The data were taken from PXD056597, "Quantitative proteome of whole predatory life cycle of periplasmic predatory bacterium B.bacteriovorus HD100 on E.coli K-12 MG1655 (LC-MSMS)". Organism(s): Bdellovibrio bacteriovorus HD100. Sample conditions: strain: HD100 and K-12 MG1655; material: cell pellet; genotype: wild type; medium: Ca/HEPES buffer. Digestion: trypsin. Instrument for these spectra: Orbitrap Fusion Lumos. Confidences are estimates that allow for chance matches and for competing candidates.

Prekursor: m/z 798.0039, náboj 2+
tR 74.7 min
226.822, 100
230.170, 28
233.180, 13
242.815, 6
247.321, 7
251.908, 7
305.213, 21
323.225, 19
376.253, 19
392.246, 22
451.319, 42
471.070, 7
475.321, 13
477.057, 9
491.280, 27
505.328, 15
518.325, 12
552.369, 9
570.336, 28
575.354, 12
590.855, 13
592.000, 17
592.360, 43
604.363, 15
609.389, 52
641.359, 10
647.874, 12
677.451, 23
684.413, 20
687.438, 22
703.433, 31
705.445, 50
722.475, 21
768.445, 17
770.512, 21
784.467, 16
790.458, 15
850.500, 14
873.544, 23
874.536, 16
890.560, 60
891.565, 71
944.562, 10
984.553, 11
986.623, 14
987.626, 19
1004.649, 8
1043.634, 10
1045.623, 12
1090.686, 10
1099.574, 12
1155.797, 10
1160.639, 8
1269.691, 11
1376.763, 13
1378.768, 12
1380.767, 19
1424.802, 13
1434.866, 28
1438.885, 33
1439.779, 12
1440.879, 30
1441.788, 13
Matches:
- (tmtpro)-SLSLPAIGTK(tmtpro) (confidence 0.99)
Modifications: a TMTpro tag on the N-terminus and a TMTpro tag on K10 | Formula: C60[13C]14H129N13[15N]4O20 | Explained intensity: 33% | Source protein: Riboflavin biosynthesis protein RibD (ribD, Q6MHJ9) | Location: 6-15 | Stretches of unproven order: P5-A6
Annotation: 451.319 is y1, 552.369 is y2, 609.389 is y3, 722.475 is y4, 890.560 is y6, 1090.686 is y8, 392.246 is b1, 505.328 is b2, 592.360 is b3, 705.445 is b4, 873.544 is b6, 986.623 is b7, 1043.634 is b8, 687.438 is b4-H2O, 677.451 is a4, 305.213 is tag ion